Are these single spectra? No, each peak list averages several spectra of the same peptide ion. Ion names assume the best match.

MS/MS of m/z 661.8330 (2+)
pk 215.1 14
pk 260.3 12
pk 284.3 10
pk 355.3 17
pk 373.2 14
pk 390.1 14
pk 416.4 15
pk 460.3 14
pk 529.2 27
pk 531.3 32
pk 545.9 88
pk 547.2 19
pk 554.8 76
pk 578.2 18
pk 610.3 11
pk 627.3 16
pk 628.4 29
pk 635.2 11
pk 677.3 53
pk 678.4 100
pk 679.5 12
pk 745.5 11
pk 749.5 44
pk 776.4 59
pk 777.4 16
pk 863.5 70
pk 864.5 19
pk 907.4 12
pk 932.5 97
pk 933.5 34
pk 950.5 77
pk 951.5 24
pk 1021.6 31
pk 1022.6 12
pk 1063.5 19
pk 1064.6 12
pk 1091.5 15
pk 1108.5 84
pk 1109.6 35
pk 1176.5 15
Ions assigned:
| m/z | ion |
|---|---|
| 215.1 | b(2) |
| 260.3 | y(2) |
| 284.3 | b(3)-H2O |
| 355.3 | b(4)-H2O |
| 373.2 | b(4) |
| 416.4 | y(4) |
| 460.3 | b(5) |
| 531.3 | y(5) |
| 554.8 | y(11)++ |
| 627.3 | b(7)-H2O |
| 678.4 | y(6) |
| 679.5 | y(6) 13C |
| 749.5 | y(7) |
| 863.5 | y(8) |
| 864.5 | y(8) 13C |
| 907.4 | b(9) |
| 950.5 | y(9) |
| 951.5 | y(9) 13C |
| 1021.6 | y(10) |
| 1022.6 | y(10) 13C |
| 1063.5 | b(11) |
| 1064.6 | b(11) 13C |
| 1091.5 | y(11)-NH3 |
| 1108.5 | y(11) |
| 1109.6 | y(11) 13C |
| 1176.5 | b(12) |
Peptide: DVSASNAFDGVLK (confidence 99%)
Chemical formula: C57H91N15O21; Calculated mass: 1321.6514 Da; Backbone bonds with an ion: 10 of 12; Protein: Putative uncharacterized oxidoreductase C513.07 (SPAC513.07, Q9UT59); Position in protein: 61-73; Residues the ladder does not order: D1-V2, G10-V11

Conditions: Species sampled: Schizosaccharomyces pombe. Fragmentation was carried out by CID. Fragment m/z values are accurate only to about 0.5.